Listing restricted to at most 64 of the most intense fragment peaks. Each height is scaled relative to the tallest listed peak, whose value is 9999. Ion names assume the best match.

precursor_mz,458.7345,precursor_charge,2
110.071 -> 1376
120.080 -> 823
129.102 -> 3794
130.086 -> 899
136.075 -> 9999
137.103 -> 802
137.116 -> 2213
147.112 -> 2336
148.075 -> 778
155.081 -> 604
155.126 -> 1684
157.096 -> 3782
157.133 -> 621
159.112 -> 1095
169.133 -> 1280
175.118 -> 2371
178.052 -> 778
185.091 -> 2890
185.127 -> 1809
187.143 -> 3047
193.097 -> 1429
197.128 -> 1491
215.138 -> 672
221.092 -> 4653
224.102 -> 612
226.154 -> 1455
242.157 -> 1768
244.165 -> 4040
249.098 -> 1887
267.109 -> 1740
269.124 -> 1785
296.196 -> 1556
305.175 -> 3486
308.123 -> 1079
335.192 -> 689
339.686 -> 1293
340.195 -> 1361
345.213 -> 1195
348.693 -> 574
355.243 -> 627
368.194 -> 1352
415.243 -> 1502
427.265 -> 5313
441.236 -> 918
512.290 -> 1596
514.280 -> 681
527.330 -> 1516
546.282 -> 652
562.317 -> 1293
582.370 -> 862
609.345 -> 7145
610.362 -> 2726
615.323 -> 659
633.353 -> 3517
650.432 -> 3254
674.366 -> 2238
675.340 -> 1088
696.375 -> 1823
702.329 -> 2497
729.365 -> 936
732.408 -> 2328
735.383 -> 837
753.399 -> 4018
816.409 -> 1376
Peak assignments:
155.126,y1 +K(+8)
242.157,y2 +S
512.290,y5 +GNV
609.345,y6 +P
305.175,y6++
696.375,y7 +S
348.693,y7++
753.399,y8 +G
221.092,b2 +YG
308.123,b3 +S
137.116,y1-H2O
339.686,y7-H2O++
735.383,y8-H2O
368.194,y8-H2O++
193.097,a2
269.124,int PGN
136.075,Imm-Y
Proposed peptide: YGSPGNVSK(+8)
Certainty: 99%
Modified residues: a heavy SILAC label on K9
Monoisotopic mass: 915.4541 Da
Explained intensity: 37%
Bonds covered: 6 of 8
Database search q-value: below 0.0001
Protein match: Importin-7 (IPO7, O95373)
Taxon: Homo sapiens
Neutral mass: 915.454 Da
Residues the ladder does not order: G5-V7

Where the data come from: This sample is of Homo sapiens origin. Experimental condition: strain: PC-3; material: cells; extract: streptavidin pull-down of APEX-biotinylated proteins; silac mix: light empty-vector APEX control and heavy APEX-G3BP1. The digesting enzyme was trypsin. MS/MS on Orbitrap Fusion Lumos, fragmentation by HCD.